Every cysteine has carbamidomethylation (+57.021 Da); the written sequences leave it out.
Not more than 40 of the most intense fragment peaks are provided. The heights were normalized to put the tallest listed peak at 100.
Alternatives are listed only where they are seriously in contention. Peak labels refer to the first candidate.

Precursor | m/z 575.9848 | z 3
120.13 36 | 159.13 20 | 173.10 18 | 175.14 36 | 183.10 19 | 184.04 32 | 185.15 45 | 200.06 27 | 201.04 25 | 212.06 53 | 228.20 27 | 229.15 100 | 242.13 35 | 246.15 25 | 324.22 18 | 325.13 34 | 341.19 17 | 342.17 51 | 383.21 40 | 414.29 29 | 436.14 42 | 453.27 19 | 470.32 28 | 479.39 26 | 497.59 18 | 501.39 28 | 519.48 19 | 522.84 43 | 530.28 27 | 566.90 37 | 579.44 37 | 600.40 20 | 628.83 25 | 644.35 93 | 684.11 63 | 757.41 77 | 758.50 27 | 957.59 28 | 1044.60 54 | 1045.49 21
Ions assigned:
F immonium: 120.13
y1: 175.14
b2-NH3: 212.06
y2-H2O: 228.20
b2: 229.15
y2: 246.15
b3-H2O: 324.22
b3-NH3: 325.13
b3: 342.17
y3: 383.21
y7^2+: 436.14
b4-NH3: 453.27
b4 or y8-H2O^2+: 470.32
y8^2+: 479.39
y9^2+: 522.84
y4: 530.28
y10^2+: 579.44
y11^2+: 628.83
y5: 644.35
y6: 757.41
y6 isotope: 758.50
y8: 957.59
y9: 1044.60
y9 isotope: 1045.49
What it could be: {"NNLQVISSLINFHAR": "99%"}
Modifications: none | Chemical formula: C76H124N24O22 | Theoretical neutral mass: 1724.9322 Da | Mass error: +0.2 ppm | Backbone bonds with an ion: 13 of 14 | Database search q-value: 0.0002 | Precursor neutral mass: 1724.933 Da

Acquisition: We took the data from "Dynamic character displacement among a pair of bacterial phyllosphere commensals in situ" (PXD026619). Species in the dataset: Rhizobium sp. Leaf68 and Sphingomonas sp. Leaf257. Protein cleavage by trypsin. The mass spectrometer used was Orbitrap Fusion, with HCD as the fragmentation method. Fragment tolerance: 0.5 m/z.